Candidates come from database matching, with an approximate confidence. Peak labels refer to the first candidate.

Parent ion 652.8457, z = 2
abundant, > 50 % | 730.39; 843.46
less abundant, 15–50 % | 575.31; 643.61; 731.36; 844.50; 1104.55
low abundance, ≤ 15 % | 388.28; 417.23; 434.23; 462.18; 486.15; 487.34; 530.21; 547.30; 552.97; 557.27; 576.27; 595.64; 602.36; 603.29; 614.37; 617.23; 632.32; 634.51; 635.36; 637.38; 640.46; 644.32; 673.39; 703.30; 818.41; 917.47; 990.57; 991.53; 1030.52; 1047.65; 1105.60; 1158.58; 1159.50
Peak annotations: 388.28 y3 +IQK | 487.34 y4 +V | 602.36 y5 +D | 673.39 y6 +A | 730.39 y7 +G | 843.46 y8 +L | 990.57 y9 +F | 1047.65 y10 +G | 1104.55 y11 +G | 552.97 y11++ | 462.18 b5 | 575.31 b6 +L | 632.32 b7 +G | 703.30 b8 +A | 818.41 b9 +D | 917.47 b10 +V | 1030.52 b11 +I | 1158.58 b12 +Q | 557.27 b6-H2O | 614.37 b7-H2O | 434.23 a5 | 547.30 a6 | 643.61 parent-H2O++ | 576.27 b6 13C | 603.29 y5 13C | 731.36 y7 13C | 844.50 y8 13C | 991.53 y9 13C | 1105.60 y11 13C | 1159.50 b12 13C
Ranking:
1) AEGGFLGADVIQK [99%]
Modifications: none
Chemical formula: C58H93N15O19
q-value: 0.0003
From protein: Aminomethyltransferase (KP509_22G062500, A0A8T2S6V1)
Order not fixed by the main ion series: A1-E2

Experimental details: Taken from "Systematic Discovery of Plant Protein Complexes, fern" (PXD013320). Sample organism: Ceratopteris richardii. The sample: run type: fraction series; material: frond extract; extract: native extract, size exclusion chromatography. enzyme=trypsin. Which instrument? Orbitrap Fusion. Low-resolution MS/MS; allow 0.5 m/z on fragment masses.